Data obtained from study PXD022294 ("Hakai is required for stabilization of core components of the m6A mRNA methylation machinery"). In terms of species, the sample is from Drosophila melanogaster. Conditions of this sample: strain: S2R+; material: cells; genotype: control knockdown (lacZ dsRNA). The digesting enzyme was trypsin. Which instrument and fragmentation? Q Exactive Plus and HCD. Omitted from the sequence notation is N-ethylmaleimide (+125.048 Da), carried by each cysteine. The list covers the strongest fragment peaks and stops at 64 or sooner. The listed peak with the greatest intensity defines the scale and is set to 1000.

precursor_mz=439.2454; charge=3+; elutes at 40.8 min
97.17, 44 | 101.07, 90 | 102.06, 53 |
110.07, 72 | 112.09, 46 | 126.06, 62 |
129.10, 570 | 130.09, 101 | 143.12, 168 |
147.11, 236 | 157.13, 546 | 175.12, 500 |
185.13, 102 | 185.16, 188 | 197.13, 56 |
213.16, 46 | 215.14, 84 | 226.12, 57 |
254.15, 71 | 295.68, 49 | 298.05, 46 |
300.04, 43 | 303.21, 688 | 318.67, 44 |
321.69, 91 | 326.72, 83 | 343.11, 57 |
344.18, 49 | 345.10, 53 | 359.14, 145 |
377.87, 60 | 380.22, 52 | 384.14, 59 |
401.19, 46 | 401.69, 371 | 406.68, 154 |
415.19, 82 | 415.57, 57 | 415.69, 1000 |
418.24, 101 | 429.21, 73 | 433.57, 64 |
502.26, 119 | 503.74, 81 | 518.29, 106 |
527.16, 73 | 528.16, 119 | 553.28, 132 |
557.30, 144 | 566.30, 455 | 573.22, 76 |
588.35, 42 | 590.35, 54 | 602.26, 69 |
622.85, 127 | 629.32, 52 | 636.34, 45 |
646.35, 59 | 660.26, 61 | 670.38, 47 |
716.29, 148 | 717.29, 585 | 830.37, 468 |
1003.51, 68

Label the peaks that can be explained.
y1-H2O = 129.10 | a2 = 157.13 | y9++ = 566.30 | y1 = 147.11 | b5 = 557.30 | y10++ = 622.85 | y8++ = 502.26 | y4 = 518.29 | b2 = 185.13 | y1-NH3 = 130.09 | Q immonium = 101.07 | y8 = 1003.51 | p-NH3+++ = 433.57 | y9+++ = 377.87 | y5 = 646.35 | y10+++ = 415.57 | E immonium = 102.06 | y6++ = 380.22 | y5-NH3 = 629.32 | b6 = 670.38

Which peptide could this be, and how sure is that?
ALKDELQNKEK
Certainty: confident